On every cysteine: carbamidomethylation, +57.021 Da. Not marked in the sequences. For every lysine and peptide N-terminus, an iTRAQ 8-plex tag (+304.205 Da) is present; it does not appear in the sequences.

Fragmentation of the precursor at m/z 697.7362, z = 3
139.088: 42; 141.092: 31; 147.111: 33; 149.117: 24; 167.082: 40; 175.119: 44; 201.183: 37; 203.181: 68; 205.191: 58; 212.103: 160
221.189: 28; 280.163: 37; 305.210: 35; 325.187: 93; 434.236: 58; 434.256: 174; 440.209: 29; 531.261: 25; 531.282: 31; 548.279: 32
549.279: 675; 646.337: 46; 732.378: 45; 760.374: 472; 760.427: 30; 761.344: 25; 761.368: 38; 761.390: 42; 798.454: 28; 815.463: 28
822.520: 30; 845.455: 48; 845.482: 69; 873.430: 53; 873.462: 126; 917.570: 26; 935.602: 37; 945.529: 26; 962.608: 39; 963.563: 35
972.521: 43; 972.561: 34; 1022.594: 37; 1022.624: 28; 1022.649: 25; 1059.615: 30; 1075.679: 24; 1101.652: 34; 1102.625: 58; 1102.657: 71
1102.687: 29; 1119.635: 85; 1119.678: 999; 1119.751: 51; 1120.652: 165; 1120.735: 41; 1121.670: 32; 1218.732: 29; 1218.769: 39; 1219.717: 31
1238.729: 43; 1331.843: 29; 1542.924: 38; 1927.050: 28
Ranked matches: {"EDPNLVPSITNKR": "secure"}
Modified residues: only the fixed ones; Monoisotopic mass: 2090.1945 Da; Error: -3.7 ppm; Bond coverage: 10 of 12; Source protein: Cytochrome c oxidase subunit 5B, mitochondrial (COX5B, A0ABI7XDT4); Residues: 75-87; Protein's organism: Felis catus; Order not shown by the fragments: T10-K12
Fragment assignments:
139.088: 42 [?]; 141.092: 31 [?]; 147.111: 33 [?]; 149.117: 24 [?]; 167.082: 40 [?]; 175.119: 44 [y(1)]; 201.183: 37 [?]; 203.181: 68 [?]; 205.191: 58 [?]; 212.103: 160 [internal PN]
221.189: 28 [?]; 280.163: 37 [?]; 305.210: 35 [intact tag]; 325.187: 93 [internal PNL]; 434.236: 58 [?]; 434.256: 174 [b(1)]; 440.209: 29 [?]; 531.261: 25 [b(2)-H2O]; 531.282: 31 [?]; 548.279: 32 [?]
549.279: 675 [b(2)]; 646.337: 46 [b(3)]; 732.378: 45 [a(4)]; 760.374: 472 [b(4)]; 760.427: 30 [?]; 761.344: 25 [?]; 761.368: 38 [?]; 761.390: 42 [?]; 798.454: 28 [?]; 815.463: 28 [?]
822.520: 30 [y(4)]; 845.455: 48 [?]; 845.482: 69 [?]; 873.430: 53 [?]; 873.462: 126 [b(5)]; 917.570: 26 [y(5)-H2O]; 935.602: 37 [y(5)]; 945.529: 26 [?]; 962.608: 39 [?]; 963.563: 35 [?]
972.521: 43 [b(6)]; 972.561: 34 [?]; 1022.594: 37 [?]; 1022.624: 28 [y(6)]; 1022.649: 25 [?]; 1059.615: 30 [?]; 1075.679: 24 [?]; 1101.652: 34 [y(7)-H2O]; 1102.625: 58 [?]; 1102.657: 71 [y(7)-NH3]
1102.687: 29 [?]; 1119.635: 85 [?]; 1119.678: 999 [y(7)]; 1119.751: 51 [?]; 1120.652: 165 [?]; 1120.735: 41 [?]; 1121.670: 32 [?]; 1218.732: 29 [y(8)]; 1218.769: 39 [?]; 1219.717: 31 [?]
1238.729: 43 [?]; 1331.843: 29 [y(9)]; 1542.924: 38 [y(11)]; 1927.050: 28 [?]

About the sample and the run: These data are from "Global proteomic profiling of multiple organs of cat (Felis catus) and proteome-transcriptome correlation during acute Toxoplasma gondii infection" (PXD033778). Sample species: Felis catus. The sample: time: 7 days post-infection. Enzyme used for proteolysis: trypsin. What were the spectra measured on? TripleTOF 5600.